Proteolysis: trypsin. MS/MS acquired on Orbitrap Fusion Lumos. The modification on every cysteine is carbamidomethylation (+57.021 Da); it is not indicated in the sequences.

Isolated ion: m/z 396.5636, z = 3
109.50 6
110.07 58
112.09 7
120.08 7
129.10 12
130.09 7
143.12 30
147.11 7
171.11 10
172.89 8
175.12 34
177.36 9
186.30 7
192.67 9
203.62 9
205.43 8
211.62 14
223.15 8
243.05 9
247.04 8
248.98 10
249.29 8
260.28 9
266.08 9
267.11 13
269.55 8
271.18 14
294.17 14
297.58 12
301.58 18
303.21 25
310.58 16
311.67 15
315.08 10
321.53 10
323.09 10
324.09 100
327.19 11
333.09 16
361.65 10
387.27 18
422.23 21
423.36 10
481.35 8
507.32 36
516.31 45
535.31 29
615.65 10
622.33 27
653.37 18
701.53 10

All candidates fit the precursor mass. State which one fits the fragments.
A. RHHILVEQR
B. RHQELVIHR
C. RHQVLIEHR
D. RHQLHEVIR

Selected: D, RHQLHEVIR. Series b and y, matched ions: 2 for A, 4 for B, 4 for C and 9 for D.

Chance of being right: 99%
Explained peaks:
mz,ion
110.07,immonium H
112.09,immonium R-NH3
175.12,y1+
211.62,b3++
271.18,y2-NH3+
294.17,b2+
327.19,y5++
387.27,y3+
422.23,b3+
507.32,a4+
516.31,y4+
535.31,b4+
653.37,y5+